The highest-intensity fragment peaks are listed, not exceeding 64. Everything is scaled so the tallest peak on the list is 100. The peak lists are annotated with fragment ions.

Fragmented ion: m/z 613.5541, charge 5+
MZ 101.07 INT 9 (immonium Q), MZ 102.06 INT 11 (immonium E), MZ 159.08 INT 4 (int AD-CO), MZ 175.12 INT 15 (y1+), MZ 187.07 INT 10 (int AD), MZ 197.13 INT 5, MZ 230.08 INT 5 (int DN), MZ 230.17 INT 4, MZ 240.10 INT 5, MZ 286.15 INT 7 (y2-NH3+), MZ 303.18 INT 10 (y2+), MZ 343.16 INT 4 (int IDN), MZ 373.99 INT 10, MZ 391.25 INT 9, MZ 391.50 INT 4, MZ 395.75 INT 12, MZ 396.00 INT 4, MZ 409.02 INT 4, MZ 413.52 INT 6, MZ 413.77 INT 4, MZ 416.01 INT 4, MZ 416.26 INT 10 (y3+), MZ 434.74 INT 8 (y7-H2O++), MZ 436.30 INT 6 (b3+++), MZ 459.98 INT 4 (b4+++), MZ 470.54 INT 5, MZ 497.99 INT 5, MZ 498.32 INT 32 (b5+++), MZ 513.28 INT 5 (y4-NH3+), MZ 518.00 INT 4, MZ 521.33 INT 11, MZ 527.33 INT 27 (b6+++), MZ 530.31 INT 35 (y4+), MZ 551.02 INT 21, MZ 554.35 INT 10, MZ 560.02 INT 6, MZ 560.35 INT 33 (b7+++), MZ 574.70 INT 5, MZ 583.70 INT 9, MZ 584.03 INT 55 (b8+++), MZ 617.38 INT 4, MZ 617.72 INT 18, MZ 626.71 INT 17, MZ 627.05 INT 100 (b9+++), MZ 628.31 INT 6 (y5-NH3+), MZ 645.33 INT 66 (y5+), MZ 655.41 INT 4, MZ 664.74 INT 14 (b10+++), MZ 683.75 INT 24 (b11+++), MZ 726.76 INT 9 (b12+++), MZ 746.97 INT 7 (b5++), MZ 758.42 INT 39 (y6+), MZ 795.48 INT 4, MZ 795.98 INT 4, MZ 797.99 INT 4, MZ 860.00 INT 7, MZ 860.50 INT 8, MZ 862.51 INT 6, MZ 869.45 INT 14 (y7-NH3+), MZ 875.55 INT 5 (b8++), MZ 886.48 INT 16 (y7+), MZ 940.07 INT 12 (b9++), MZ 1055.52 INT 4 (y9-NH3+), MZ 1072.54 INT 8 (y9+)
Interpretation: (+304.21)-K(+304.21)K(+304.21)HADSVAELGEQIDNLQR
Assignment confidence: 99%
Formula: C114[13C]21H226N32[15N]6O41
Calculated monoisotopic mass: 3062.7294 Da
Precursor mass error: +1.5 ppm
Intensity explained: 73%
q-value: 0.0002
Residues whose order the peaks leave open: K1-H3

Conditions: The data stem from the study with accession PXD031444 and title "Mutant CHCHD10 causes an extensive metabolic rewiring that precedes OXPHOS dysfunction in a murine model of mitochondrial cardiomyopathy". Material from Mus musculus was analysed. Experimental condition: material: heart. Peptides were generated by digestion with trypsin. MS instrument: Orbitrap Fusion Lumos | fragmentation: HCD.